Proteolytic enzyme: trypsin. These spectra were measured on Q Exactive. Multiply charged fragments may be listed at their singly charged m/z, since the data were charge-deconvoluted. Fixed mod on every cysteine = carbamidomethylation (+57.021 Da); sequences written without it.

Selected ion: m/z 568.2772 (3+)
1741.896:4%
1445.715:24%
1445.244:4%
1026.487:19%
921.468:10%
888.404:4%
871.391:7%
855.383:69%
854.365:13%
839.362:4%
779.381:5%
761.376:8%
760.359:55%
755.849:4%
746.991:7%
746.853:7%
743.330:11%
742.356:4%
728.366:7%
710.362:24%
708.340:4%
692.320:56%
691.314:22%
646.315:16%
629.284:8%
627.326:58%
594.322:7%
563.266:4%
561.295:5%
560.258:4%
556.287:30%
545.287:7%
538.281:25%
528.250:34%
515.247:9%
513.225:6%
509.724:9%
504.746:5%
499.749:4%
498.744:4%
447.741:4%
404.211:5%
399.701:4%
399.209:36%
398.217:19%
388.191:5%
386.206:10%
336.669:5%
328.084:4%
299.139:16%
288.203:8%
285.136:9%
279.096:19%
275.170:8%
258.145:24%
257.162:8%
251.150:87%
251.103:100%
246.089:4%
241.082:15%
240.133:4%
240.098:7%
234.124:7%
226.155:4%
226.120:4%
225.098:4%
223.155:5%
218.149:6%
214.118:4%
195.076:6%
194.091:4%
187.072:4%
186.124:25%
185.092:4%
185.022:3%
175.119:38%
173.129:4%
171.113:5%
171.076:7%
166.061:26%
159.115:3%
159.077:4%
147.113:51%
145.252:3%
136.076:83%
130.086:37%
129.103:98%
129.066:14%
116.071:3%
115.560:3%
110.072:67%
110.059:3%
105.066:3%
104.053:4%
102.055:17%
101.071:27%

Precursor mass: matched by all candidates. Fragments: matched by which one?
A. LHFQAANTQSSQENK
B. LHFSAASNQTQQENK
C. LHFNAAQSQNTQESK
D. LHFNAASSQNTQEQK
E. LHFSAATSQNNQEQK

The answer is LHFSAATSQNNQEQK, option E. Matched b and y fragment ions: 4 for A, 6 for B, 3 for C, 5 for D and 11 for E.

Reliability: confident, 99%
Annotated peaks:
101.071	Q immonium
102.055	E immonium
110.072	H immonium
129.103	y1-H2O+
130.086	y1-NH3+
147.113	y1+
223.155	a2+
234.124	b4-H2O++
251.150	b2+
257.162	y2-H2O+
258.145	y2-NH3+
275.170	y2+
386.206	y3-H2O+
398.217	b3+
404.211	y3+
515.247	y4-NH3+
538.281	b5-H2O+
556.287	b5+
627.326	b6+
629.284	y5-NH3+
646.315	y5+
710.362	b7-H2O+
728.366	b7+
742.356	y6-H2O+
743.330	y6-NH3+
760.359	y6+
871.391	y7-NH3+
888.404	y7+